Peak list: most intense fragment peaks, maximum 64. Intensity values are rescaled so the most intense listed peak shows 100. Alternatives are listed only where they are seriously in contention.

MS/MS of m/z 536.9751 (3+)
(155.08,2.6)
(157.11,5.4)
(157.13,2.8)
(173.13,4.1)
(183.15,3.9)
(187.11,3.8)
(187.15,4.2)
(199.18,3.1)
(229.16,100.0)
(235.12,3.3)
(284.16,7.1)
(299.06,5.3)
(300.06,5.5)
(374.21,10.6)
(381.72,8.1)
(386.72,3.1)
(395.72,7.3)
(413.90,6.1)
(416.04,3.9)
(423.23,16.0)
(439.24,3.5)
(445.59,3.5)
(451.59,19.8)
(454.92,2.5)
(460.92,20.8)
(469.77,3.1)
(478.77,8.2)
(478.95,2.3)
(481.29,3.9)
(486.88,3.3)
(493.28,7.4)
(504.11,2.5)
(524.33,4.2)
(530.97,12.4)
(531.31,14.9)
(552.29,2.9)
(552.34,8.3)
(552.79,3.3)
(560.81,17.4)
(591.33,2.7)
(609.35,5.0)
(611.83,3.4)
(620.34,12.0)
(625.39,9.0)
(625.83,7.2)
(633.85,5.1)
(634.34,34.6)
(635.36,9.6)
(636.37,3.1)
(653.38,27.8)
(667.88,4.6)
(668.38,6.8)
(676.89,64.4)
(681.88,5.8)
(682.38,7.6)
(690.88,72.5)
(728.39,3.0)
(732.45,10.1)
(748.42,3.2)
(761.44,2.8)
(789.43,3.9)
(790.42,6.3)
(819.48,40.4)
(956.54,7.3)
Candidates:
1. RPGIGATHSSRFIPL (prob. 0.99)
Modifications: none; Molecular formula: C72H117N23O19; Calculated mass: 1607.8896 Da; Precursor mass error: +8.6 ppm; Share of listed intensity explained: 57%; Bonds covered: 7 of 14; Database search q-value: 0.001; Taxon: Homo sapiens; Measured neutral mass: 1607.903 Da
Peak labels:
155.08  int(PG)
229.16  y2
386.72  b8-H2O^2
395.72  b8^2
439.24  b9^2
469.77  y8-H2O^2
478.77  y8^2
481.29  b5
530.97  precursor-H2O^3
531.31  precursor-H2O^3 M+1
552.29  b11-NH3^2
552.79  b11-NH3^2 M+1
560.81  b11^2
625.39  a7
625.83  b12-NH3^2
634.34  b12^2
653.38  b7
681.88  b13-H2O^2
682.38  b13-H2O^2 M+1
690.88  b13^2
732.45  y6
819.48  y7
956.54  y8

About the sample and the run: This sample is of Homo sapiens origin. Sample details: strain: Karpas-1106P; material: cells (cell line); health: primary mediastinal large B-cell lymphoma; extract: HLA class-I bound peptides (W6/32 immunopurification). Protease treatment was omitted before the peptides were measured. The spectra come from Q Exactive, and fragmentation was by HCD.